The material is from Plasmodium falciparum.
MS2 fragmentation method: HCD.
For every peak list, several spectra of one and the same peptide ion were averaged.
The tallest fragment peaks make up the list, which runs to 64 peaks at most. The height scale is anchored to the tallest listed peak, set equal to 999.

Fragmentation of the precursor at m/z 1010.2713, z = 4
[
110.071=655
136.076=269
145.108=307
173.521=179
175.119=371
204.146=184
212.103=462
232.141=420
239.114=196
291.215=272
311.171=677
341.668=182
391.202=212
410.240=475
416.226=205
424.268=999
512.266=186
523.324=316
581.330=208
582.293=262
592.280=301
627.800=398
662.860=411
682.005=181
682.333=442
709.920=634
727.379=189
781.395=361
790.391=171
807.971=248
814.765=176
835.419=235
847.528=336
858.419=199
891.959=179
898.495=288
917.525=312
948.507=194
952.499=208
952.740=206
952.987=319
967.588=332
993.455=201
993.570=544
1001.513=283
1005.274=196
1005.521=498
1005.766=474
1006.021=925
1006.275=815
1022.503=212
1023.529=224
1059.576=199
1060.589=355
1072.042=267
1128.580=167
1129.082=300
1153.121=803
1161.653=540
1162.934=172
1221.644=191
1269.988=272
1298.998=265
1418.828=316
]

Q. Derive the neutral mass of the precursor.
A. 4037.056 Da, found by subtracting 1.00728 from the m/z and multiplying the difference by 4.

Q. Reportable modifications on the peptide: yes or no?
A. Yes, list an iTRAQ 4-plex tag on the N-terminus, carbamidomethylation on C9 and an iTRAQ 4-plex tag on K29.

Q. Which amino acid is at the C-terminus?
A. R, that is, arginine.

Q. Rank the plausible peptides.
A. [iTRAQ4plex]-SPSHEVLEC[Carbamidomethyl]ALQTHPNVVIISEEYGAADK[iTRAQ4plex]TLWR
Probability correct: 99%

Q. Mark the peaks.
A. 110.071 is imm(H), 136.076 is imm(Y), 145.108 is intact tag, 175.119 is y1, 204.146 is a1, 212.103 is int(PN), 232.141 is b1, 239.114 is int(TH), 311.171 is int(PNV), 341.668 is b5(2+), 391.202 is b6(2+), 410.240 is int(PNVV), 416.226 is b3, 424.268 is y5(2+), 512.266 is b8(2+), 523.324 is int(PNVVI), 581.330 is y9(2+), 592.280 is b9(2+), 627.800 is b10(2+), 662.860 is y10(2+), 682.005 is b17(3+), 682.333 is b5, 727.379 is y11(2+), 781.395 is b6, 814.765 is y20(3+), 835.419 is y13(2+), 847.528 is y5, 858.419 is b14-H2O(2+), 891.959 is y14(2+), 948.507 is y15(2+), 952.499 is y32(4+), 952.740 is y32(4+)+i, 952.987 is y32(4+)+2i, 1005.521 is b8-H2O, 1005.766 is p-H2O(4+), 1006.021 is p-NH3(4+), 1006.275 is p-NH3(4+)+i, 1022.503 is b17(2+), 1023.529 is b8, 1072.042 is b18(2+), 1128.580 is b19(2+), 1129.082 is b19(2+)+i, 1153.121 is y19(2+), 1161.653 is y9, 1221.644 is y20(2+)